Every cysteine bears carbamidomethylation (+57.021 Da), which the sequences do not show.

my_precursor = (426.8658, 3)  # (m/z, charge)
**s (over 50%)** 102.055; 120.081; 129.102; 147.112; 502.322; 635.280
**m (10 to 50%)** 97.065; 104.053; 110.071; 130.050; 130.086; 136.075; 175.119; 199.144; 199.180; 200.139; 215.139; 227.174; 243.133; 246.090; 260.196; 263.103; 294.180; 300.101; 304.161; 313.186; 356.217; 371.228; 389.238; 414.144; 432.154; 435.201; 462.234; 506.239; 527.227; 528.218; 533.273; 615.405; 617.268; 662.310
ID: EGMNIVEAMER
ID confidence: firm, 99%
Modified residues: none
Theoretical neutral mass: 1277.5744 Da
Precursor mass error: +0.9 ppm
Explained intensity: 34%
Source protein: Peptidyl-prolyl cis-trans isomerase A (Ppia, P17742)
Protein positions: 134-144
Species: Mus musculus
Measured neutral mass: 1277.576 Da
Stretches of unproven order: E1-N4, I5-V6
Labelled peaks:
y5+	635.280
a1+	102.055
y4+	506.239
y1+	175.119
imm(M)	104.053
y5-H2O+	617.268
y3+	435.201
b4-H2O+	414.144
b5-H2O+	527.227
b3-H2O+	300.101
b4+	432.154
y2+	304.161
Another precursor seems to contribute: AKFDAELLEIK/3 at m/z 426.24, with y1+ 147.112, b2+ 200.139, y2+ 260.196, y3+ 389.238, b4+ 462.234, y4+ 502.322, b5+ 533.273, y5+ 615.405, b6+ 662.310

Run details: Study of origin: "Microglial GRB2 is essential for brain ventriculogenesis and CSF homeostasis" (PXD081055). Sample from Mus musculus. Recorded for this sample: material: whole brain; genotype: wild type (Grb2 fl/fl control). The proteins had been digested by trypsin. Run on Q Exactive Plus, fragmented with HCD.